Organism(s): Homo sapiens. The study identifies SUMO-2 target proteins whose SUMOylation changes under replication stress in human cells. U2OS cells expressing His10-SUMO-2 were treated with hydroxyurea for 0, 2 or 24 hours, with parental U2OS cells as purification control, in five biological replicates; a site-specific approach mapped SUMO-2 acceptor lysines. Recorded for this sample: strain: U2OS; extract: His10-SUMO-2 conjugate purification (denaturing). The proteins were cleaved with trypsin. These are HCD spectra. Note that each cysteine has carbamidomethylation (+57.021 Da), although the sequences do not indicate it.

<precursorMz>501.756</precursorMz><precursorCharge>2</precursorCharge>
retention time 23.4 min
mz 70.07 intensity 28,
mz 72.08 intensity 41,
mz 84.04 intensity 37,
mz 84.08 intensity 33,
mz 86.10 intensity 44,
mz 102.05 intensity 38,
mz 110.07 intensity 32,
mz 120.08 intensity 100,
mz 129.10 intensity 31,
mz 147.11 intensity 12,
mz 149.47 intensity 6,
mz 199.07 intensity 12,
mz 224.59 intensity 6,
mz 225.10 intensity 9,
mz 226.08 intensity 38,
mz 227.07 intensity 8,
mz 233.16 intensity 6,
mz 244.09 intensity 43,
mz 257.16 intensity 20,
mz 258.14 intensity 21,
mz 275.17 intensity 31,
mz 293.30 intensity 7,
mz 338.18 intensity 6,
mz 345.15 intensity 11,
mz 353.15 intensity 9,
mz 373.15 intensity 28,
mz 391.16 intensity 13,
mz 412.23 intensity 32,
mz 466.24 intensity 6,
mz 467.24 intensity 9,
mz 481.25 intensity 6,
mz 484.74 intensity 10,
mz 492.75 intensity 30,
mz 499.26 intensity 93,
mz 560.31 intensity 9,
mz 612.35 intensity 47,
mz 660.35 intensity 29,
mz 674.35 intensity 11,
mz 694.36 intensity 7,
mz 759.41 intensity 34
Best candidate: ENFLSHQK, confident, 99%
Elemental formula: C44H67N13O14; Calculated mass: 1001.4930 Da; Explained intensity: 81%; Bond coverage: 6 of 7; Protein: Zinc finger protein 260 (ZNF260, Q3ZCT1); Position in protein: 96-103; Organism: Homo sapiens; Neutral mass: 1001.497 Da; Order not shown by the fragments: E1-N2
Ions assigned:
147.11	y1
275.17	y2
412.23	y3
499.26	y4
612.35	y5
759.41	y6
244.09	b2
391.16	b3
129.10	y1-H2O
257.16	y2-H2O
258.14	y2-NH3
481.25	y4-H2O
226.08	b2-H2O
227.07	b2-NH3
373.15	b3-H2O
102.05	a1
492.75	precursor-H2O^2+
225.10	int SH
338.18	int LSH
353.15	int SHQ
466.24	int LSHQ
84.04	imm. E-H2O
84.08	imm. K-NH3
86.10	imm. L/I
110.07	imm. H
120.08	imm. F